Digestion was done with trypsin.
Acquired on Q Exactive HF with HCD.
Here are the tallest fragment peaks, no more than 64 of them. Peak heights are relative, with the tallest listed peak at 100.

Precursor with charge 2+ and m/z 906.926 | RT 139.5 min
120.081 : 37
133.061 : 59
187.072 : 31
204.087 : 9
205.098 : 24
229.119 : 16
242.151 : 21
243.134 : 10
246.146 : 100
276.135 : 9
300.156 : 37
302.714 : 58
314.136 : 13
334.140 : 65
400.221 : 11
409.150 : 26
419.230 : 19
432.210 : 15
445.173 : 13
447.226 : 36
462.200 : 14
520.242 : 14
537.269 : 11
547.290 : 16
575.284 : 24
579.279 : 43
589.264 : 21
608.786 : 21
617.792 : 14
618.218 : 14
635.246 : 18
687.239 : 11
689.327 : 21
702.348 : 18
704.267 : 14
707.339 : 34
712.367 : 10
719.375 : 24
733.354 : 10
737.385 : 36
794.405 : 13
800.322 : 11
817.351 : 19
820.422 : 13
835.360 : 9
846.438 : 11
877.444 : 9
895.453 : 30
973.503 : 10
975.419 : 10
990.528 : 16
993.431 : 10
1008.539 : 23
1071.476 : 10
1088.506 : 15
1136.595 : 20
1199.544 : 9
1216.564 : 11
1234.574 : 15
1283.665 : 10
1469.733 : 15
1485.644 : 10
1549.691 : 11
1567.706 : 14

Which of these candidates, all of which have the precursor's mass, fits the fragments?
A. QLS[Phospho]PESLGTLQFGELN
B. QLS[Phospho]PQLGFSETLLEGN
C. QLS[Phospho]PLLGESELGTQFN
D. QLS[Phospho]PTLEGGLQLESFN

Answer: A, QLS[Phospho]PESLGTLQFGELN. Matched b and y ion counts: 13 for A, 4 for B, 3 for C and 3 for D.

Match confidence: very high, 99%
Identified fragments: 120.081 is immonium F | 133.061 is y1 | 187.072 is int(GE) | 205.098 is int(FG) | 229.119 is y2-NH3 | 242.151 is b2 | 243.134 is int(EL) | 246.146 is y2 | 276.135 is int(QF) | 300.156 is int(GEL) | 314.136 is int(PES) | 334.140 is int(FGE) | 400.221 is int(GTLQ) | 409.150 is b3 | 432.210 is y4 | 447.226 is int(FGEL) | 462.200 is int(QFGE) | 537.269 is b5-H3PO4 | 579.279 is y5 | 618.218 is b5-NH3 | 635.246 is b5 | 689.327 is y6-H2O | 704.267 is b6-H2O | 707.339 is y6 | 737.385 is b7-H3PO4 | 794.405 is b8-H3PO4 | 817.351 is b7-H2O | 820.422 is y7 | 835.360 is b7 | 895.453 is b9-H3PO4 | 975.419 is b9-H2O | 993.431 is b9 | 1008.539 is b10-H3PO4 | 1088.506 is b10-H2O | 1136.595 is b11-H3PO4 | 1216.564 is b11-H2O | 1234.574 is b11 | 1283.665 is b12-H3PO4 | 1469.733 is b14-H3PO4 | 1549.691 is b14-H2O | 1567.706 is b14